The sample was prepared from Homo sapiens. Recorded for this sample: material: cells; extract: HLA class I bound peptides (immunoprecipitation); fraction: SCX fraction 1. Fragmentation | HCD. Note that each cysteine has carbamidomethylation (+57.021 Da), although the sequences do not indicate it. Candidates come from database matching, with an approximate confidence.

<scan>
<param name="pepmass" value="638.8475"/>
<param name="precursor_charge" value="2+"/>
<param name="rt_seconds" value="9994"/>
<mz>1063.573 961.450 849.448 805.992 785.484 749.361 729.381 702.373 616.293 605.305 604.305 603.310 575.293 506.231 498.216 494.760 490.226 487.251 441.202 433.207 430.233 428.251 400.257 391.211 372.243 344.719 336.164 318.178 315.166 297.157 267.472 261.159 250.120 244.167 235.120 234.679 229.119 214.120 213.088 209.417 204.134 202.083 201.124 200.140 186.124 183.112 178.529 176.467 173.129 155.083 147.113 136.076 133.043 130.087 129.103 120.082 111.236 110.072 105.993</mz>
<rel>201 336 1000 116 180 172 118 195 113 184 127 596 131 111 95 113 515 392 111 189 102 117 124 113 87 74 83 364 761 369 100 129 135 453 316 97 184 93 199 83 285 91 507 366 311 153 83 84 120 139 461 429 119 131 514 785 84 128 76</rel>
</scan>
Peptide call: ISNIFVIGN(+0.98)GNK, tentative, 50% or LSNIFVIGN(+0.98)GNK, tentative, 50%
Explained peaks, taking the likeliest candidate:
m/z 147.11: y1
m/z 261.16: y2
m/z 318.18: y3
m/z 433.21: y4
m/z 490.23: y5
m/z 603.31: y6
m/z 702.37: y7
m/z 849.45: y8
m/z 201.12: b2
m/z 315.17: b3
m/z 428.25: b4
m/z 129.10: y1-H2O
m/z 130.09: y1-NH3
m/z 183.11: b2-H2O
m/z 297.16: b3-H2O
m/z 173.13: a2
m/z 400.26: a4
m/z 202.08: internal SN
m/z 120.08: immonium F